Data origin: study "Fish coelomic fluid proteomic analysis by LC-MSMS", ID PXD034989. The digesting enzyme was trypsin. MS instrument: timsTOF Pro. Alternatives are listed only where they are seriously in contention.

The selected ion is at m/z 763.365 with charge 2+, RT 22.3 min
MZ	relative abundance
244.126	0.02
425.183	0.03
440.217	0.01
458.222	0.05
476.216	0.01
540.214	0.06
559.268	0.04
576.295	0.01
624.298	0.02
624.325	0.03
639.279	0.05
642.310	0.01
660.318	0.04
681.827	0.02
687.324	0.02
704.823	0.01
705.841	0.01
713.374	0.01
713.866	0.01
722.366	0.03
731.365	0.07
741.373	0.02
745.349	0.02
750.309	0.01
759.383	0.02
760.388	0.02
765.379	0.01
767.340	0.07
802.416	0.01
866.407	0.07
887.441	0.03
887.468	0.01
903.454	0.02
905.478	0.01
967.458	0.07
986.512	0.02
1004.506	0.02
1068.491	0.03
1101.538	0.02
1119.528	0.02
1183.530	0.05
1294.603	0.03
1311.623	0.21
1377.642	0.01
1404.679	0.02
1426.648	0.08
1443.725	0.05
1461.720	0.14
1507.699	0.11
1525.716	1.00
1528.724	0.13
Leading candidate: VDKDTTVQVDM(ox)MK 50% / VDKDTTVQVDMM(ox)K 50%
Measured neutral mass: 1524.715 Da
Fragment annotation for the leading candidate: 425.18 (y3) | 540.21 (y4) | 639.28 (y5) | 767.34 (y6) | 866.41 (y7) | 967.46 (y8) | 1068.49 (y9) | 1183.53 (y10) | 1311.62 (y11) | 1426.65 (y12) | 458.22 (b4) | 559.27 (b5) | 660.32 (b6) | 759.38 (b7) | 887.44 (b8) | 986.51 (b9) | 1101.54 (b10) | 476.22 (y4-CH4SO) | 750.31 (y6-NH3) | 903.45 (y8-CH4SO) | 1004.51 (y9-CH4SO) | 1119.53 (y10-CH4SO) | 1294.60 (y11-NH3) | 704.82 (y12-H2O++) | 440.22 (b4-H2O) | 642.31 (b6-H2O) | 741.37 (b7-H2O) | 731.37 (prec-CH4SO++) | 1525.72 (prec)